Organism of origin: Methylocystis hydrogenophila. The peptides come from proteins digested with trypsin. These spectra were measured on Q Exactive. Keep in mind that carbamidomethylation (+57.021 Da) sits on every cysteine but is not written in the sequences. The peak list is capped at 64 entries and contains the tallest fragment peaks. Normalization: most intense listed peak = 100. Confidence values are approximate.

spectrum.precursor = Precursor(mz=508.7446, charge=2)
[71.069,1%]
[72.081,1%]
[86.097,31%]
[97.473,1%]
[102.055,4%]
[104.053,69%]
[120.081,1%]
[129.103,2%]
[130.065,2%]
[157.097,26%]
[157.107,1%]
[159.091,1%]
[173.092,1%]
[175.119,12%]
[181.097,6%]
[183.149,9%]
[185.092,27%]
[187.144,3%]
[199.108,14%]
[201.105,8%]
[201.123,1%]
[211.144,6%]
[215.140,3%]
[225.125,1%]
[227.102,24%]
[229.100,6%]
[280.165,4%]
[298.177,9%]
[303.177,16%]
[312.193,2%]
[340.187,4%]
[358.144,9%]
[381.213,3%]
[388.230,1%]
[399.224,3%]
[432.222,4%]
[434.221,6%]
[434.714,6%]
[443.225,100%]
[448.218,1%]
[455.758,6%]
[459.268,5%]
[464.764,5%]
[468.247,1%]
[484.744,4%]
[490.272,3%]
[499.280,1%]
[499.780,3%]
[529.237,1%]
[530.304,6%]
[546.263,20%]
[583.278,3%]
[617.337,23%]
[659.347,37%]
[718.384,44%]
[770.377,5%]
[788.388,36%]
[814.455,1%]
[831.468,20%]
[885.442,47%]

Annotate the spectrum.
86.097 (imm(L/I)), 102.055 (imm(E)), 104.053 (imm(M)), 157.107 (y1-18), 175.119 (y1), 199.108 (int. PE-28), 201.105 (a2), 227.102 (int. PE), 229.100 (b2), 303.177 (y2), 340.187 (int. PEL), 358.144 (b3), 432.222 (y3), 434.221 (y7-18^2), 434.714 (y7-17^2), 443.225 (y7^2), 529.237 (y4-17), 546.263 (y4), 659.347 (y5), 770.377 (y6-18), 788.388 (y6), 885.442 (y7)

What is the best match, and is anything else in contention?
1) MPELNEQR: firm

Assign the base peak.
It is y7^2 at m/z 443.225: the last 7 residues (PELNEQR), charge 2+.

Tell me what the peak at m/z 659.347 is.
The ion observed at m/z 659.347 is y5. It represents the last 5 residues (LNEQR), charge 1+.

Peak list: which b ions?
b2 and b3.